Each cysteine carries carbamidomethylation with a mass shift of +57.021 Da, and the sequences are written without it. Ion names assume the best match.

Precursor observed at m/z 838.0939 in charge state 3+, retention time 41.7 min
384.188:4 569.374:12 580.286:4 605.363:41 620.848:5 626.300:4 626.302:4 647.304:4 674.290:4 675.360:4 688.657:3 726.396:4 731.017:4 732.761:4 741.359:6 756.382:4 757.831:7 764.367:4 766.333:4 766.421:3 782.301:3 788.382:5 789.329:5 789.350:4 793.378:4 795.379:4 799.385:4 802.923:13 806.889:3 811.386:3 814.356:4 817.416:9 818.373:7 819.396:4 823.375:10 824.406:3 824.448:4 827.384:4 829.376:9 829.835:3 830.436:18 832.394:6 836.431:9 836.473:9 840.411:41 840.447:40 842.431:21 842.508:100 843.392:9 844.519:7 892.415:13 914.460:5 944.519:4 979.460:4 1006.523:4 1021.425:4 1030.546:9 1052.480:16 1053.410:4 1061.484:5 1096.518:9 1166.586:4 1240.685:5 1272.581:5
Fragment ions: 620.848 y12(2+); 726.396 y14(2+); 830.436 y8; 1030.546 y10; 1061.484 b10; 1240.685 y12; 1272.581 b12
Match: NDTKPSSIM[+15.9949]APNPISLPSGISNQK
How sure: tentative
Measured neutral mass: 2511.260 Da

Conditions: Derived from Arabidopsis thaliana. Sample details: extract: IgG bead affinity purification, in-gel tryptic digest. The digest was prepared with trypsin. Measurements were performed with maXis as the instrument.